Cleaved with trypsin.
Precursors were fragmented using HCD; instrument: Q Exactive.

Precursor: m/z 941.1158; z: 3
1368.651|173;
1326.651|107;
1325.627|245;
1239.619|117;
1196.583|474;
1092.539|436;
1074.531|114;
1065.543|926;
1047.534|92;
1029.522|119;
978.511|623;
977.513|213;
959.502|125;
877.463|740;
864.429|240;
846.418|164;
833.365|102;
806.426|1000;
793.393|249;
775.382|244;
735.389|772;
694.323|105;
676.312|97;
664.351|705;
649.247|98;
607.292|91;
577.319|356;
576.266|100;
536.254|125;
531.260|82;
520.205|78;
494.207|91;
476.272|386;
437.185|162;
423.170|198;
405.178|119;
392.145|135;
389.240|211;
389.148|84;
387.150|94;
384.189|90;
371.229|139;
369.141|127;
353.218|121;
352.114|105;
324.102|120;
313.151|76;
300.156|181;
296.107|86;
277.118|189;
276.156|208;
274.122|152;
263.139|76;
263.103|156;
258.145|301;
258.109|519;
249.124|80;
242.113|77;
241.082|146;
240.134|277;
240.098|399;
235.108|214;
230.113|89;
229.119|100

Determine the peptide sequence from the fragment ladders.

Neutral precursor mass: 2820.326 Da, from m/z 941.1158 at charge 3+.

Series: y; read from: C-terminus; start: water plus a proton (19.018):
y2 276.156: +257.138 = a gap that could be E + K, or R + T
y3 389.240: +113.084 = L/I
y4 476.272: +87.032 = S
y5 577.319: +101.047 = T
y6 664.351: +87.032 = S
y7 735.389: +71.038 = A
y8 806.426: +71.037 = A
y9 877.463: +71.037 = A
y10 978.511: +101.048 = T
y12 1196.583: +218.072 = a gap that could be A + M(+15.99), or M + S
y13 1325.627: +129.044 = E
Whole peptide (MH+) minus the last y ion: 1495.71 = a gap (residues unknown)

For the b series, read from the N-terminus and start from a proton (1.007):
b2 258.145: +257.138 = a gap that could be E + K, or R + T
b3 371.229: +113.084 = L/I
b4 531.260: +160.031 = C(+57.02)
b5 694.323: +163.063 = Y
b6 793.393: +99.070 = V
b7 864.429: +71.036 = A
b8 977.513: +113.084 = L/I
b9 1092.539: +115.026 = D
b10 1239.619: +147.080 = F
b11 1368.651: +129.032 = E

b 1368.651 plus y 1325.627 differs from the neutral mass plus two protons by 128.06 = Q

Reading, N- to C-terminus: [257.138 Da]LC(cam)YVALDFEQE[218.072 Da]TAAASTSL[257.138 Da] (unresolved stretches are given as masses). L = Leu or Ile.

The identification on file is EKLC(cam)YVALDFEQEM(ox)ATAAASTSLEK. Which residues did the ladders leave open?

The gap of 257.138 is EK, calculated 257.138.
The gap of 218.072 is M(ox)A, calculated 218.073.
The gap of 257.138 is EK, calculated 257.138.
Calculated mass 2820.320 Da; observed 2820.326 Da.

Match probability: 99%
Ions assigned: [(276.156, "y2"), (389.240, "y3"), (476.272, "y4"), (577.319, "y5"), (664.351, "y6"), (735.389, "y7"), (806.426, "y8"), (877.463, "y9"), (978.511, "y10"), (1196.583, "y12"), (1325.627, "y13"), (258.145, "b2"), (371.229, "b3"), (531.260, "b4"), (694.323, "b5"), (793.393, "b6"), (864.429, "b7"), (977.513, "b8"), (1092.539, "b9"), (1239.619, "b10"), (1368.651, "b11"), (240.134, "b2-H2O"), (353.218, "b3-H2O"), (676.312, "b5-H2O"), (775.382, "b6-H2O"), (846.418, "b7-H2O"), (959.502, "b8-H2O"), (1074.531, "b9-H2O"), (229.119, "LD internal"), (230.113, "AAS internal"), (235.108, "DF-CO internal"), (240.098, "EQ-H2O internal"), (249.124, "FE-CO internal"), (258.109, "EQ internal"), (263.103, "DF internal"), (263.139, "YV internal"), (274.122, "LC(cam) internal"), (277.118, "FE internal"), (296.107, "C(cam)Y-CO internal"), (300.156, "ALD internal"), (324.102, "C(cam)Y internal"), (369.141, "EQE-H2O internal"), (387.150, "EQE internal"), (392.145, "DFE internal"), (405.178, "FEQ internal"), (423.170, "C(cam)YV internal"), (437.185, "LC(cam)Y internal"), (494.207, "C(cam)YVA internal"), (520.205, "DFEQ internal"), (536.254, "LC(cam)YV internal")]